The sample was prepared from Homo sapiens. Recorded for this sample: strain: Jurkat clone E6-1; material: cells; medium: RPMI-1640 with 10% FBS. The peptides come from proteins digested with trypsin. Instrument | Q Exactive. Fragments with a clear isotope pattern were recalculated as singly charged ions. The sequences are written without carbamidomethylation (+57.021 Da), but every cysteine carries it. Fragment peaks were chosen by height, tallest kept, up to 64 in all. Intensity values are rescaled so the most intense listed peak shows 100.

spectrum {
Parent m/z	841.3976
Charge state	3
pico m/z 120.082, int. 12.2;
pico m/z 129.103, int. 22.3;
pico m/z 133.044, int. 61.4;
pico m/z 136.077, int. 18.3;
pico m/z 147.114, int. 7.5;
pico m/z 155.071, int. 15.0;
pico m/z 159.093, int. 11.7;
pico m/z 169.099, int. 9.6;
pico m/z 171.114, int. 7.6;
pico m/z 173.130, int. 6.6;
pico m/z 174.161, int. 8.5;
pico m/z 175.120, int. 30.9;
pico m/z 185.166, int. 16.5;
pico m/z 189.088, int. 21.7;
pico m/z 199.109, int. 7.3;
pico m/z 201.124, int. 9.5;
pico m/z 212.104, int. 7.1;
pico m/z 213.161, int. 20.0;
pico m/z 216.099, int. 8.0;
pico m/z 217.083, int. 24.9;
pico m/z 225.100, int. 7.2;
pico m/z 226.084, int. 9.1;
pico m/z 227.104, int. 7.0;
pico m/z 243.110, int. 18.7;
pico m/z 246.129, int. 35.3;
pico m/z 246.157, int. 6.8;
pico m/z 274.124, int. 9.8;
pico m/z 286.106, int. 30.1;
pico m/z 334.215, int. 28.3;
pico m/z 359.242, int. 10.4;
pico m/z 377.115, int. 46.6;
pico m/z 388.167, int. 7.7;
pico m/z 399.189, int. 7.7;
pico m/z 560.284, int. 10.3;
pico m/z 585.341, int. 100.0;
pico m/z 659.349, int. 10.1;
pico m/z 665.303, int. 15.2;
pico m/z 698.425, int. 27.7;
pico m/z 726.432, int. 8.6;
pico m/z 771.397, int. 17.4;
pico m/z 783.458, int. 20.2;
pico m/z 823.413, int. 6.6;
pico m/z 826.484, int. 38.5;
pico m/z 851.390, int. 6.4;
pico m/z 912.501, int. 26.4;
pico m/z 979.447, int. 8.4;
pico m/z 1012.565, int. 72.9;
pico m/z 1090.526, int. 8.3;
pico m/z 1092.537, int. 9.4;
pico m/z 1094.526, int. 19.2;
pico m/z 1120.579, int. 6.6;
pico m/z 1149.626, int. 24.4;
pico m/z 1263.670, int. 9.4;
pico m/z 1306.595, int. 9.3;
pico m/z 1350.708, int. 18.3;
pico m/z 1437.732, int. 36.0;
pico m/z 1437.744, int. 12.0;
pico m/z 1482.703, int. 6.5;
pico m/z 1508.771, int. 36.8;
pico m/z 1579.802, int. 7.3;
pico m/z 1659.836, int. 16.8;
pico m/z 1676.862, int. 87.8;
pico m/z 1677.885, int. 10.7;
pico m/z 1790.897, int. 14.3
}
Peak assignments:
ion	m/z
y1 +R	175.120
y2 +A	246.157
y3 +L	359.242
y5 +PE	585.341
y6 +I	698.425
y7 +Q	826.484
y8 +W	1012.565
y9 +H	1149.626
y10 +N	1263.670
y11 +S	1350.708
y12 +S	1437.732
y13 +A	1508.771
y14 +A	1579.802
y15 +P	1676.862
y16 +N	1790.897
b2 +SE	217.083
b3 +C	377.115
y15-NH3	1659.836
a2	189.088
internal PA	169.099
internal PE-CO	199.109
internal NP	212.104
internal PE	227.104
internal NQ	243.110
internal CI-CO	246.129
internal CI	274.124
internal CIN	388.167
immonium C(cam)	133.044
immonium W	159.093
Top candidate: SECINQNPAASSNHWQIPELAR (secure, 99%)
PTMs: only the fixed ones; Calculated mass: 2521.1768 Da; Error: -2.3 ppm; Share of listed intensity explained: 64%; Bonds covered: 17 of 21; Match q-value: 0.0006; Protein match: Dual specificity protein kinase TTK (TTK, P33981); Taxon: Homo sapiens; Neutral mass: 2521.171 Da; Residues whose order the peaks leave open: S1-E2, I4-Q6, P18-E19